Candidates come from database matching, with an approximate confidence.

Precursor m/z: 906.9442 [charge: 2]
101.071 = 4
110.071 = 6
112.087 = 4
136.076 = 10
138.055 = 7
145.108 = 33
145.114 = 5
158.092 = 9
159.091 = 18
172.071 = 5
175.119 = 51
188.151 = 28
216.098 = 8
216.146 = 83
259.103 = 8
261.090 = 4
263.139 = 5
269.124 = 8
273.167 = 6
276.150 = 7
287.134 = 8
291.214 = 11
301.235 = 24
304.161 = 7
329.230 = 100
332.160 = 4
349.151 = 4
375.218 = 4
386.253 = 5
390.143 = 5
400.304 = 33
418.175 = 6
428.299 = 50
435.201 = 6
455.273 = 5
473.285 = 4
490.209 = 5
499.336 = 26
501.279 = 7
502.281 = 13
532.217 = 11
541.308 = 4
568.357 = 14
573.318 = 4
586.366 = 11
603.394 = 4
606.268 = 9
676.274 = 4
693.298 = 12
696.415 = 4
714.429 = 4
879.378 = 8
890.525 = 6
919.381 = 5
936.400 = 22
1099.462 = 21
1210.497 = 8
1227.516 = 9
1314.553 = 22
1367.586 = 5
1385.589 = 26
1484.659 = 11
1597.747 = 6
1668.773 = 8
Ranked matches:
* [iTRAQ4plex]-ALVASQYGWSGNMER | 0.99
Mods: an iTRAQ 4-plex tag on the N-terminus
Matched intensity: 86%
Bonds covered: 13 of 14
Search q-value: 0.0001
Organism: Mus musculus
Termini: one end was not made by the enzyme
Stretches of unproven order: G11-N12
Matched peaks:
101.071,Q immonium
112.087,R-NH3 immonium
136.076,Y immonium
145.108,tag ion
158.092,y1-NH3+
159.091,W immonium
172.071,int GN
175.119,y1+
188.151,a1+
216.098,int SQ
216.146,b1+
259.103,int SGN
261.090,int ME
287.134,y2-NH3+
301.235,a2+
304.161,y2+
329.230,b2+
349.151,int QYG
390.143,int SGNM
400.304,a3+
418.175,y3-NH3+
428.299,b3+
435.201,y3+
499.336,b4+
532.217,y4-NH3+
568.357,b5-H2O+
586.366,b5+
606.268,y5+
676.274,y6-NH3+
693.298,y6+
696.415,b6-H2O+
714.429,b6+
879.378,y7+
919.381,y8-NH3+
936.400,y8+
1099.462,y9+
1210.497,y10-NH3+
1227.516,y10+
1314.553,y11+
1367.586,y12-H2O+
1385.589,y12+
1484.659,y13+
1597.747,y14+

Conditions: The sample is from Mus musculus. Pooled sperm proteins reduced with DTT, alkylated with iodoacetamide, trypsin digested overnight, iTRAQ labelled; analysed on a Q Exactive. Sample conditions: material: sperm; itraq mix: Cmtm4 knockout and wild type. Digestion was done with trypsin. Instrument: Q Exactive.